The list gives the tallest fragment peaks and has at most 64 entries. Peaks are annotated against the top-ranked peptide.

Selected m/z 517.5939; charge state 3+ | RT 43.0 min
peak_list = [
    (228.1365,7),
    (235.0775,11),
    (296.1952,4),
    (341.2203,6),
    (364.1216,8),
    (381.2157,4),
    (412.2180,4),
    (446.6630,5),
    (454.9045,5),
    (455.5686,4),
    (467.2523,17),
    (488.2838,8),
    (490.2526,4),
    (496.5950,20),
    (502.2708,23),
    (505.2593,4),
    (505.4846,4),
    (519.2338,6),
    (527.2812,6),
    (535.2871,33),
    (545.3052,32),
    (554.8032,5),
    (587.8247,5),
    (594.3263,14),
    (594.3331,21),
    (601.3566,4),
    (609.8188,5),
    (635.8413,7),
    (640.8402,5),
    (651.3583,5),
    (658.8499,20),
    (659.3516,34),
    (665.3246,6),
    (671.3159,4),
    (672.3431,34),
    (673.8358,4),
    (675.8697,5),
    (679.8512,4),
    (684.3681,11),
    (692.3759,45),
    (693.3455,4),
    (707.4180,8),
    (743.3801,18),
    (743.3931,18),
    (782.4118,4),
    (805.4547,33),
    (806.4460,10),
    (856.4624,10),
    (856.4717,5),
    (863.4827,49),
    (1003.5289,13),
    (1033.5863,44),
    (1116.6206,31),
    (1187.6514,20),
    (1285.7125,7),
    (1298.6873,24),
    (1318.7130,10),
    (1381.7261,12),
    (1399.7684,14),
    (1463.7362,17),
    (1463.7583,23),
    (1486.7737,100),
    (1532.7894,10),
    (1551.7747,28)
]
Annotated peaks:
* 235.0775 = b2
* 364.1216 = b3
* 381.2157 = y3
* 502.2708 = y9^2
* 535.2871 = y5
* 594.3331 = y11^2
* 658.8499 = y12^2
* 672.3431 = y6
* 743.3801 = y7
* 856.4717 = y8
* 1003.5289 = y9
* 1116.6206 = y10
* 1187.6514 = y11
* 1298.6873 = y12-H2O
* 1463.7362 = y13
Best hit: SM[+15.9949]EAIFLAHGPSFK
Conf.: firm, 99%
PTMs: oxidation on M2; Monoisotopic mass: 1549.7599 Da; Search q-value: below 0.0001; Organism: Bos taurus; Order taken from the database: G10-P11, S12-K14

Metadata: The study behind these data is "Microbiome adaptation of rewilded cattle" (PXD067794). Species: Bos taurus. Experimental condition: material: feces; setting: rewilded free-ranging herd, forest and coastal foraging; extract: microbial cell protein, in-gel tryptic digest. Digestion of the proteins employed trypsin. MS instrument: timsTOF Pro.